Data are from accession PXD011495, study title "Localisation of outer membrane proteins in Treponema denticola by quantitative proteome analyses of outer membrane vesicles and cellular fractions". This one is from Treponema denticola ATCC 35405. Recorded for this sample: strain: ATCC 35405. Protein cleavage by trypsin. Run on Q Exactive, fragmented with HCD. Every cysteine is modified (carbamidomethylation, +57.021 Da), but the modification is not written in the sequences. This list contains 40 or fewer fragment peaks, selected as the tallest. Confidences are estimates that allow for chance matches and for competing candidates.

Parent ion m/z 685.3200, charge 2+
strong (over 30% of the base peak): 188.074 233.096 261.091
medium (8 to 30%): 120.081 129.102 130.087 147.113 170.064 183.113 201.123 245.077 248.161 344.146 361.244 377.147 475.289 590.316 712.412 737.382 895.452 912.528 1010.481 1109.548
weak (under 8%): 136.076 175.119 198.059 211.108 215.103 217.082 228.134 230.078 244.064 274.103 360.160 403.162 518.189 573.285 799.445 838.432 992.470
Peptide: MEVDGTFDNLTK
Posterior probability: 99%
Calculated mass: 1368.6231 Da | Intensity explained: 72% | Bond coverage: 10 of 11 | Species: Treponema denticola | Order not fixed by the main ion series: M1-E2
Ions assigned: y1 (147.113) | y2 (248.161) | y3 (361.244) | y4 (475.289) | y5 (590.316) | y6 (737.382) | y7 (838.432) | y8 (895.452) | y9 (1010.481) | y10 (1109.548) | b2 (261.091) | b3 (360.160) | y1-H2O (129.102) | y1-NH3 (130.087) | y5-NH3 (573.285) | y9-H2O (992.470) | a2 (233.096) | internal VD (215.103) | internal NL (228.134) | internal DN (230.078) | internal DGT (274.103) | internal EVD (344.146) | internal FDN (377.147) | imm(F) (120.081)